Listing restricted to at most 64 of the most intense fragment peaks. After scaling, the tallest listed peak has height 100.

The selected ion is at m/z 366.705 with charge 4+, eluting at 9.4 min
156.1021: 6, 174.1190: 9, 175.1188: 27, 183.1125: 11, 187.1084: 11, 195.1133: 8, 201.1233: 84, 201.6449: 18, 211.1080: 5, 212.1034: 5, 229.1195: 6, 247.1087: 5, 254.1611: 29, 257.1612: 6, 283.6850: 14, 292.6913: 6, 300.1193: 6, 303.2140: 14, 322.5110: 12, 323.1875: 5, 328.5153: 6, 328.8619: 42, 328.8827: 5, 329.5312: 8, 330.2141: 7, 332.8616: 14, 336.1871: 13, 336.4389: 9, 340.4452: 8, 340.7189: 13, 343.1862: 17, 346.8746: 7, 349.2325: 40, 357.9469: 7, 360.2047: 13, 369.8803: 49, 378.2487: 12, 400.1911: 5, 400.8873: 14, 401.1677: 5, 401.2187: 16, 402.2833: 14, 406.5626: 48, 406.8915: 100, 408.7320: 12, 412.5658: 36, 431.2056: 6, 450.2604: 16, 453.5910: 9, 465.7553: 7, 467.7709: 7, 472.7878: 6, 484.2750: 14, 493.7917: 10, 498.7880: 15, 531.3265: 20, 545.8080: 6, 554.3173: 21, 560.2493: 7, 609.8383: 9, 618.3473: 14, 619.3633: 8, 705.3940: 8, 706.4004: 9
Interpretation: DLQYREKEVKR
Posterior probability: 0.99
Modified residues: none
Elemental formula: C63H106N20O20
Calculated mass: 1462.7892 Da
Bond coverage: 9 of 10
Residues whose order the peaks leave open: R5-E6
Annotated peaks: 175.1188 is y1 | 303.2140 is y2 | 402.2833 is y3 | 201.6449 is y3^2+ | 531.3265 is y4 | 330.2141 is y5^2+ | 472.7878 is y7^2+ | 554.3173 is y8^2+ | 369.8803 is y8^3+ | 618.3473 is y9^2+ | 412.5658 is y9^3+ | 450.2604 is y10^3+ | 229.1195 is b2 | 257.1612 is y4-H2O^2+ | 545.8080 is y8-NH3^2+ | 609.8383 is y9-NH3^2+ | 211.1080 is b2-H2O | 201.1233 is a2

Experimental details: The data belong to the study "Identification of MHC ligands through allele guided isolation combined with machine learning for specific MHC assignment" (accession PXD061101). Biological source: Homo sapiens. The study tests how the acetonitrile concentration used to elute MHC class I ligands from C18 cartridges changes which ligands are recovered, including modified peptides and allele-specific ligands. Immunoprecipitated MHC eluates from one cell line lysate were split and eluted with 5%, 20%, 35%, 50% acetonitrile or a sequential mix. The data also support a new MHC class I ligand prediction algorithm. Recorded for this sample: strain: LP-1; material: cell line MHC class I immunopeptides; extract: 35% acetonitrile C18 elution. Peptides analyzed as is, no protease digest. Tandem mass spectra were obtained on Q Exactive by means of HCD fragmentation.